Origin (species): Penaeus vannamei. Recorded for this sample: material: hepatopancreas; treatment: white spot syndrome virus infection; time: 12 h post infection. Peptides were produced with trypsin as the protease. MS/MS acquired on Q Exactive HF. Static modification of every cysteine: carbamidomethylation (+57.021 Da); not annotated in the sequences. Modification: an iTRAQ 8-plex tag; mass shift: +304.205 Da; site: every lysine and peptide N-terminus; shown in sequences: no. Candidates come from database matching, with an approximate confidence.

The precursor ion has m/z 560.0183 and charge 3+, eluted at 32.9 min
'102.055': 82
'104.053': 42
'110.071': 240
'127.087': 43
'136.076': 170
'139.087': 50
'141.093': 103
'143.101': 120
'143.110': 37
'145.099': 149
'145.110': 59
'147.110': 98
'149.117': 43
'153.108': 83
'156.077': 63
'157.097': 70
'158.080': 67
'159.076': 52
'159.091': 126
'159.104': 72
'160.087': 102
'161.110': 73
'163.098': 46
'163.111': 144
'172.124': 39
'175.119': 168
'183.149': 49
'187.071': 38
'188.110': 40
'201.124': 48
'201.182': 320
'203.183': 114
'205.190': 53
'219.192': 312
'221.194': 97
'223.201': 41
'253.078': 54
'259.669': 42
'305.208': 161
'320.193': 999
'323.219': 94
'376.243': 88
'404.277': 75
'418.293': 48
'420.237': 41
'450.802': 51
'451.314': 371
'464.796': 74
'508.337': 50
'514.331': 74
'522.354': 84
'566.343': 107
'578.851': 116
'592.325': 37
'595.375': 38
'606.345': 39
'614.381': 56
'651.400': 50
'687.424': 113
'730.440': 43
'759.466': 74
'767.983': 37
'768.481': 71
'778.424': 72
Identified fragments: E immonium = 102.055, b2^2 = 259.669, y1 = 451.314, b6^2 = 464.796, b7^2 = 514.331, y2 = 522.354, b8^2 = 578.851, b9^2 = 614.381, y3 = 651.400
Match: GRIPSLVEAK - 90%
Modifications: only the fixed ones | Molecular formula: C61[13C]14H132N20[15N]2O20 | Error: -4.0 ppm | Explained intensity: 14% | Protein match: Putative serine proteinase inhibitor (C7M84_024019, A0A423U2A4) | Species: Penaeus vannamei | Observed mass: 1677.033 Da